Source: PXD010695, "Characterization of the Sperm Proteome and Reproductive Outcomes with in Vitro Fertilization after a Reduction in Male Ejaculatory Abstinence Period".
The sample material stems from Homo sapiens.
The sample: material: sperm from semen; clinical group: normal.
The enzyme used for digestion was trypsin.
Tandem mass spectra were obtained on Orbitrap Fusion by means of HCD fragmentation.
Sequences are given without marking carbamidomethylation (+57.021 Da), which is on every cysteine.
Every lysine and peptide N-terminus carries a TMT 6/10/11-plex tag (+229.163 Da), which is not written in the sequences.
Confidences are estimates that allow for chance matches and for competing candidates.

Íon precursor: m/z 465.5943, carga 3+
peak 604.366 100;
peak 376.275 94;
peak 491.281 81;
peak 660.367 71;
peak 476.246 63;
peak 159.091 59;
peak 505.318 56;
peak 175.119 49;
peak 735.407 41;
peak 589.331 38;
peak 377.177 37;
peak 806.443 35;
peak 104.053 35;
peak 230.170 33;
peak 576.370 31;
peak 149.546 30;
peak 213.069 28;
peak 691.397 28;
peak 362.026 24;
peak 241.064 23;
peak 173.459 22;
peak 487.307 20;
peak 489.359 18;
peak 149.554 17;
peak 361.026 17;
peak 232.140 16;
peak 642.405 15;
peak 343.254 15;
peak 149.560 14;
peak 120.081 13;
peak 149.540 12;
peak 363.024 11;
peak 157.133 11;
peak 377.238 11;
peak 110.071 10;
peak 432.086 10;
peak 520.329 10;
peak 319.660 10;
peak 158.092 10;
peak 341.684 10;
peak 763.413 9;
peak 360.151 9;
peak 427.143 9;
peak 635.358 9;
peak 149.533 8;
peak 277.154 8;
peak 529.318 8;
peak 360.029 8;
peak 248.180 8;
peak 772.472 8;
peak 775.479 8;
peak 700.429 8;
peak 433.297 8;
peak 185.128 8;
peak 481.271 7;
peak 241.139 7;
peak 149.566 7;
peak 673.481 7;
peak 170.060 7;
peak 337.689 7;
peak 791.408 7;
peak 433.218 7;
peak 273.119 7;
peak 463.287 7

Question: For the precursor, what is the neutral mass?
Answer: Applying (m/z − 1.00728) × 3 yields 1393.761 Da.

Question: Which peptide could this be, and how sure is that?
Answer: FNLMAIVSDR (99%)

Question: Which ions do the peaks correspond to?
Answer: [(104.053, "M immonium"), (120.081, "F immonium"), (157.133, "AI-CO internal"), (158.092, "y1-NH3"), (175.119, "y1"), (185.128, "AI internal"), (230.170, "whole tag"), (273.119, "y2-NH3"), (360.151, "y3-NH3"), (377.177, "y3"), (377.238, "b1"), (463.287, "a2"), (476.246, "y4"), (491.281, "b2"), (576.370, "a3"), (589.331, "y5"), (604.366, "b3"), (660.367, "y6"), (735.407, "b4"), (791.408, "y7"), (806.443, "b5")]

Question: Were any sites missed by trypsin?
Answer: Zero missed sites.

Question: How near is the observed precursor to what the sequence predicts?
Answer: The calculated m/z equals 465.5936; accordingly, the error equals +1.4 ppm.

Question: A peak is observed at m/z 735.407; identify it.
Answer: The identity of the m/z 735.407 peak is b4: the first 4 residues (FNLM), charge 1+.